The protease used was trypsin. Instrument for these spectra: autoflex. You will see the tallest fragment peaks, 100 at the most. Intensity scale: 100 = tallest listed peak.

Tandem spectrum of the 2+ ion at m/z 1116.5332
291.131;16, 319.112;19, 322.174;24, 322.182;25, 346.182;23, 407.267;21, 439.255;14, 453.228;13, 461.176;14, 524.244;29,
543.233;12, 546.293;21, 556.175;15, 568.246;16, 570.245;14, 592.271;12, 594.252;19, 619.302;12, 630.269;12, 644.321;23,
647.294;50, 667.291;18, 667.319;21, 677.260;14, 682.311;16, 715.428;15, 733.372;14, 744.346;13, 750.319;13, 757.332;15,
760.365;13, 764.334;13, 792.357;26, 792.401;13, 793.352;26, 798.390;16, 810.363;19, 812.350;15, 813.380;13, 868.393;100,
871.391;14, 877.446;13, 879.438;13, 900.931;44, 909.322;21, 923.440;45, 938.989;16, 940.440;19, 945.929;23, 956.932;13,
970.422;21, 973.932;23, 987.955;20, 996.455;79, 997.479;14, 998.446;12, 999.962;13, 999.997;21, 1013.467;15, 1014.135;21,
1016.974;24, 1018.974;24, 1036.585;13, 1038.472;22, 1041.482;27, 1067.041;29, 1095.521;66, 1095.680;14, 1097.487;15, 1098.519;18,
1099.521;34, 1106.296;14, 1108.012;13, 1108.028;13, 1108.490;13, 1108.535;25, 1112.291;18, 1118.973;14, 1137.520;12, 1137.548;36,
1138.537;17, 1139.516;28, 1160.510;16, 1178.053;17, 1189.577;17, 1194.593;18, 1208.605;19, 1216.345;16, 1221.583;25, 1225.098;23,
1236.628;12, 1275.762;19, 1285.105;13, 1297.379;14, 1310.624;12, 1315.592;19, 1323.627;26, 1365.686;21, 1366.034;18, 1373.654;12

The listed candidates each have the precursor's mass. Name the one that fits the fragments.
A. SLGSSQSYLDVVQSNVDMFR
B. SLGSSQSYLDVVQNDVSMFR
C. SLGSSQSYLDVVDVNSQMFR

A. Number of matched b and y ions: 16 for A, 14 for B and 13 for C.

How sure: very strong
Fragment ions: 322.182 is y2; 453.228 is y3; 568.246 is y4; 667.319 is y5; 868.393 is y7; 996.455 is y8; 1095.521 is y9; 1194.593 is y10; 900.931 is y15^2; 987.955 is y17^2; 647.294 is b7; 810.363 is b8; 923.440 is b9; 1038.472 is b10; 1137.548 is b11; 1236.628 is b12; 764.334 is y6-17; 543.233 is b6-17; 630.269 is b7-17; 792.357 is b8-18; 619.302 is a7; 1208.605 is a12; 1108.028 is precursor-17^2; 1108.535 is precursor-17^2 13C